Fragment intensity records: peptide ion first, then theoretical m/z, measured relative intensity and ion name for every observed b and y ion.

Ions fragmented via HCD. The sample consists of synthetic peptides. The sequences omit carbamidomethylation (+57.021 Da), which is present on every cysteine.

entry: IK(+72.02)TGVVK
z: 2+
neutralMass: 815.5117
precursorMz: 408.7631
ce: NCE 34
mass: [147.11, 246.18, 314.21, 345.25, 352.22, 402.27, 415.26, 472.28, 503.32, 571.34, 703.43]
height: [62, 62, 38, 9, 4, 32, 9, 16, 100, 6, 100]
ion: ["y1", "y2", "b2", "y3", "y6^2", "y4", "b3", "b4", "y5", "b5", "y6"]

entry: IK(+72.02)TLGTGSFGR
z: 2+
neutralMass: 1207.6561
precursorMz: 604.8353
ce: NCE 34
mass: [175.12, 232.14, 314.21, 379.21, 415.26, 448.24, 466.24, 523.26, 548.29, 624.31, 681.33, 794.42, 895.46, 1095.58]
height: [9, 2, 24, 1, 14, 1, 2, 8, 2, 7, 36, 29, 100, 9]
ion: ["y1", "y2", "b2", "y3", "b3", "y9^2", "y4", "y5", "y10^2", "y6", "y7", "y8", "y9", "y10"]

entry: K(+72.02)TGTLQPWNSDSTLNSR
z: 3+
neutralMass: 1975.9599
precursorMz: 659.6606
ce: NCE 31
mass: [175.12, 262.15, 287.17, 302.17, 351.20, 376.19, 399.72, 440.21, 460.24, 489.28, 492.76, 549.78, 573.32, 638.80, 677.36, 694.33, 701.38, 792.38, 798.44, 879.42, 984.51, 993.46, 1098.56, 1179.54, 1276.59, 1300.62]
height: [45, 15, 12, 26, 5, 26, 8, 9, 38, 25, 6, 1, 24, 34, 54, 1, 42, 63, 10, 56, 3, 100, 1, 8, 10, 1]
ion: ["y1", "y2", "b5^2", "b2", "b6^2", "y3", "b7^2", "y8^2", "b4", "y4", "b8^2", "b9^2", "b5", "y11^2", "y6", "b12^2", "b6", "y7", "b7", "y8", "b8", "y9", "b9", "y10", "y11", "b11"]

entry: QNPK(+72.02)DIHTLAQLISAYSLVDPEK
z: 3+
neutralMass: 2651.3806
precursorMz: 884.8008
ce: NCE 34
mass: [147.11, 243.11, 276.16, 373.21, 488.24, 587.30, 595.81, 659.84, 700.39, 787.42, 950.48, 1021.52, 1108.55, 1190.62, 1205.65, 1221.64, 1334.72]
height: [23, 25, 7, 100, 37, 33, 8, 14, 11, 25, 21, 25, 65, 19, 10, 34, 12]
ion: ["y1", "b2", "y2", "y3", "y4", "y5", "b10^2", "b11^2", "y6", "y7", "y8", "y9", "y10", "b10", "y21^2", "y11", "y12"]

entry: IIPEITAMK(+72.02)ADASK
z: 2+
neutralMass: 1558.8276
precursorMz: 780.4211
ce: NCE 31
mass: [147.11, 227.18, 234.14, 305.18, 420.21, 491.25, 535.30, 566.35, 667.34, 691.36, 707.37, 738.44, 822.40, 869.48, 893.44, 994.49, 1107.57, 1236.61, 1333.67]
height: [60, 16, 15, 15, 16, 8, 3, 4, 63, 34, 12, 3, 46, 4, 28, 100, 35, 15, 38]
ion: ["y1", "b2", "y2", "y3", "y4", "y5", "b9^2", "b5", "y12^2", "y6", "b13^2", "b7", "y7", "b8", "y8", "y9", "y10", "y11", "y12"]

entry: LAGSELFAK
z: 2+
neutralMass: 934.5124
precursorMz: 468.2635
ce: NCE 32
mass: [147.11, 185.13, 218.15, 239.65, 242.15, 329.18, 365.22, 458.22, 478.30, 607.34, 694.38, 751.40, 822.44]
height: [16, 38, 11, 1, 6, 2, 19, 9, 11, 5, 8, 100, 64]
ion: ["y1", "b2", "y2", "y4^2", "b3", "b4", "y3", "b5", "y4", "y5", "y6", "y7", "y8"]

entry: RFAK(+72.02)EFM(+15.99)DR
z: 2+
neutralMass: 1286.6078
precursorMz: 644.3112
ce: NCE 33
mass: [175.12, 288.17, 290.15, 304.18, 352.69, 375.21, 437.18, 575.33, 584.25, 704.37, 713.29, 851.44, 913.41, 984.45, 998.48, 1113.50, 1131.51]
height: [100, 2, 8, 5, 2, 6, 2, 14, 7, 38, 3, 22, 3, 7, 6, 27, 15]
ion: ["y1", "b4^2", "y2", "b2", "b5^2", "b3", "y3", "b4", "y4", "b5", "y5", "b6", "y6", "y7", "b7", "b8", "y8"]

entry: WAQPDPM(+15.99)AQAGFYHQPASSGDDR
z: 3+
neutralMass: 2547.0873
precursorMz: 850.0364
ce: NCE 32
mass: [175.12, 258.12, 290.15, 386.18, 402.68, 462.19, 466.71, 535.24, 549.23, 616.77, 690.30, 695.31, 707.30, 718.81, 754.33, 804.35, 818.36, 853.88, 913.39, 927.40, 932.41, 975.92, 1033.44, 1069.47, 1081.96, 1181.51, 1232.53, 1379.60, 1436.62, 1507.66, 1635.71]
height: [100, 56, 60, 66, 7, 5, 1, 5, 5, 6, 1, 6, 7, 5, 11, 97, 27, 17, 3, 8, 14, 80, 3, 22, 83, 6, 16, 1, 6, 4, 2]
ion: ["y1", "b2", "y2", "b3", "y8^2", "y4", "y9^2", "y10^2", "y5", "y11^2", "y12^2", "b6", "y7", "y13^2", "y14^2", "y8", "y15^2", "y16^2", "b8", "y17^2", "y9", "y18^2", "y19^2", "y10", "y20^2", "y22^2", "y11", "y12", "y13", "y14", "y15"]

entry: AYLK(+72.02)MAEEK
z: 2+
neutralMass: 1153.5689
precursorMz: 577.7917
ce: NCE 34
mass: [147.11, 235.11, 276.16, 348.19, 404.20, 405.20, 460.74, 476.24, 542.27, 548.31, 607.28, 807.39, 920.48, 1083.54]
height: [16, 64, 23, 9, 6, 12, 12, 40, 3, 4, 84, 100, 97, 5]
ion: ["y1", "b2", "y2", "b3", "y6^2", "y3", "y7^2", "y4", "y8^2", "b4", "y5", "y6", "y7", "y8"]